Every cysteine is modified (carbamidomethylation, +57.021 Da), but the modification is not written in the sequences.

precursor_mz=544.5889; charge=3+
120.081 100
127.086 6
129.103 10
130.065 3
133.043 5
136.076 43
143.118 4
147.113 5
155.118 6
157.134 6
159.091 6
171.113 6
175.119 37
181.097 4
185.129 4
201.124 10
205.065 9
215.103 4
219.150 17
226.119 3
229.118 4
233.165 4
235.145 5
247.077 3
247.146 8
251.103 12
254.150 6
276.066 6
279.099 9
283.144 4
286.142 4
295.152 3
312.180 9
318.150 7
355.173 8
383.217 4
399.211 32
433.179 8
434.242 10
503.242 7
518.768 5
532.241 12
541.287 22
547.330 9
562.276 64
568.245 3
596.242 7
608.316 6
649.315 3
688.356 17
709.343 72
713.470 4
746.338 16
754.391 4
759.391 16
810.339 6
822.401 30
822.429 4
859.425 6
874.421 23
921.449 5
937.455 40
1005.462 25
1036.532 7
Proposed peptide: M(ox)GLDYVDIFYSHR
How sure: very likely, 95%
Error: -0.1 ppm
Explained intensity: 66%
Bond coverage: 11 of 12
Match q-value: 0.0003
Taxon: Enterobacter cloacae
Residues whose order the peaks leave open: M1-G2
Peak assignments:
120.081 100 F immonium
127.086 6 unknown
129.103 10 unknown
130.065 3 unknown
133.043 5 unknown
136.076 43 Y immonium
143.118 4 int. GL-CO
147.113 5 unknown
155.118 6 unknown
157.134 6 unknown
159.091 6 unknown
171.113 6 int. GL
175.119 37 y1
181.097 4 unknown
185.129 4 unknown
201.124 10 int. LD-CO
205.065 9 b2
215.103 4 int. VD
219.150 17 unknown
226.119 3 unknown
229.118 4 int. LD
233.165 4 unknown
235.145 5 unknown
247.077 3 unknown
247.146 8 unknown
251.103 12 int. YS
254.150 6 b3-CH4SO
276.066 6 unknown
279.099 9 int. DY
283.144 4 unknown
286.142 4 int. GLD
295.152 3 y2-NH3
312.180 9 y2
318.150 7 b3
355.173 8 y5^2
383.217 4 unknown
399.211 32 y3
433.179 8 b4
434.242 10 unknown
503.242 7 unknown
518.768 5 y8^2
532.241 12 b5-CH4SO
541.287 22 unknown
547.330 9 unknown
562.276 64 y4
568.245 3 a5
596.242 7 b5
608.316 6 unknown
649.315 3 unknown
688.356 17 unknown
709.343 72 y5
713.470 4 unknown
746.338 16 b7-CH4SO
754.391 4 unknown
759.391 16 unknown
810.339 6 b7
822.401 30 unknown
822.429 4 y6
859.425 6 b8-CH4SO
874.421 23 unknown
921.449 5 unknown
937.455 40 y7
1005.462 25 unknown
1036.532 7 y8

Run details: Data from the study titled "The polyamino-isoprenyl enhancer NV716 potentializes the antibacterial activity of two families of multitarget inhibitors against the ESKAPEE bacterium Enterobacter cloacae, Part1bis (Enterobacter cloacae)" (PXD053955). Taxonomy: Enterobacter cloacae. Sample details: strain: ATCC 23355; material: cell lysate; extract: streptavidin enrichment of click-labelled proteins. Proteins were digested with trypsin. The measurements were made on Q Exactive Plus. Multiply charged fragments may be listed at their singly charged m/z, since the data were charge-deconvoluted.